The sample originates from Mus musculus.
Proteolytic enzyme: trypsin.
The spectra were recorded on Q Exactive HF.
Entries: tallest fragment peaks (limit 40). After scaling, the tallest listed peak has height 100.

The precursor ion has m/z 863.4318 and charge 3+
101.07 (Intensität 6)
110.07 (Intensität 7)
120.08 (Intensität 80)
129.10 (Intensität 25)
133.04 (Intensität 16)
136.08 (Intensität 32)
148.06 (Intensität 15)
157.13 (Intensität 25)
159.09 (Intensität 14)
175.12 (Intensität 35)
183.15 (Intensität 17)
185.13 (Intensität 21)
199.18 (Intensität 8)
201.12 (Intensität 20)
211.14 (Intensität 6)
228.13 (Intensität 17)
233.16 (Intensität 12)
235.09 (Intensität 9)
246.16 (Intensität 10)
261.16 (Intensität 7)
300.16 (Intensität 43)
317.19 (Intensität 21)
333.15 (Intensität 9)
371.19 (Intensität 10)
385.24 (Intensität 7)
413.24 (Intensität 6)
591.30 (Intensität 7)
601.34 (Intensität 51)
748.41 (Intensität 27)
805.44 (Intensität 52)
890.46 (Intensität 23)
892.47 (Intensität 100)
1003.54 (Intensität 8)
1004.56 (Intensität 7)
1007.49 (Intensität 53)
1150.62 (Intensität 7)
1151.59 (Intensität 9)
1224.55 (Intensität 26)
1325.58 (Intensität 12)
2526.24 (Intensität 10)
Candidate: IADIADKYVFITGC(+57.02)DTGFGNLAAR
How sure: 0.90
Mods: carbamidomethylation on C14
Theoretical neutral mass: 2587.2741 Da
Backbone bonds with an ion: 10 of 23
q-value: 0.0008
Protein: Dehydrogenase/reductase SDR family member 9 (Dhrs9, Q58NB6)
Precursor neutral mass: 2587.274 Da
Order not fixed by the main ion series: I1-A2, A5-Y8, V9-T16, G19-L21
Assignments: y1 +R at 175.12; y2 +A at 246.16; y3 +A at 317.19; y6 +GNL at 601.34; y7 +F at 748.41; y8 +G at 805.44; b2 +IA at 185.13; b3 +D at 300.16; b4 +I at 413.24; b8 at 890.46; a2 at 157.13; a4 at 385.24; int. NL at 228.13; int. FI-CO at 233.16; int. FI at 261.16; int. ADIA at 371.19; imm F at 120.08; imm C(cam) at 133.04; imm Y at 136.08